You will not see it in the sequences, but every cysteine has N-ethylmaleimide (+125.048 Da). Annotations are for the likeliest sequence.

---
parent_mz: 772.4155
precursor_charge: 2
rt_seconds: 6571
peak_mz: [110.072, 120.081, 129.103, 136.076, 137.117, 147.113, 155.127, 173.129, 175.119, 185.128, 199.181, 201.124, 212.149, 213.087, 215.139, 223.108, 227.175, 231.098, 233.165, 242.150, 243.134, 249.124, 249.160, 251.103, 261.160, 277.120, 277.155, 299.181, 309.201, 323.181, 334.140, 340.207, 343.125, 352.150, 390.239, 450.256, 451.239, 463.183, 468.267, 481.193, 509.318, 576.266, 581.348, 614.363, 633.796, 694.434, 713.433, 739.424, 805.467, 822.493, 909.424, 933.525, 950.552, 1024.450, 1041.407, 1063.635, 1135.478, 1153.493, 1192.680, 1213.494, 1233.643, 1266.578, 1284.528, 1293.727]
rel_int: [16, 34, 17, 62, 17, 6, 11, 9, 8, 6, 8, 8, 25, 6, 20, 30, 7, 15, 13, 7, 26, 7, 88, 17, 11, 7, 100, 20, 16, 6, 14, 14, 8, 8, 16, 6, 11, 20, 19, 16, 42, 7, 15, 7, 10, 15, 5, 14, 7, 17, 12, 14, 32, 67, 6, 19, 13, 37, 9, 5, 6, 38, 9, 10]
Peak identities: {"y1 +K[Label:13C(6)15N(2)]": 155.13, "y2 +G": 212.15, "y3 +Q": 340.21, "y4 +Q": 468.27, "y5 +L": 581.35, "y6 +L": 694.43, "y7 +Q": 822.49, "y8 +Q": 950.55, "y9 +I": 1063.64, "y10 +E": 1192.68, "y11 +T": 1293.73, "b2 +SY": 251.10, "b3 +T": 352.15, "b4 +E": 481.19, "y1-H2O": 137.12, "y3-NH3": 323.18, "y4-H2O": 450.26, "y4-NH3": 451.24, "y7-NH3": 805.47, "y8-NH3": 933.53, "b3-H2O": 334.14, "b4-H2O": 463.18, "b5-H2O": 576.27, "a2": 223.11, "Imm-Y": 136.08}
Rank 1: SYTEIQQLLQQGK[Label:13C(6)15N(2)]
Confidence in the match: almost certain, 99%
Formula: C61[13C]6H110N16[15N]2O23
Source protein: GTPase-activating protein skywalker (sky, Q9VIH7)
Measured neutral mass: 1542.816 Da
Order not fixed by the main ion series: S1-Y2

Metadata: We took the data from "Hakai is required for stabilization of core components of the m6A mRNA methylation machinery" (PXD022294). The sample was taken from Drosophila melanogaster. Recorded for this sample: strain: S2R+; material: cells; silac mix: Hakai knockdown (heavy) vs lacZ control knockdown (light), forward. Proteins were proteolysed with trypsin. MS instrument: Q Exactive Plus | fragmentation: HCD.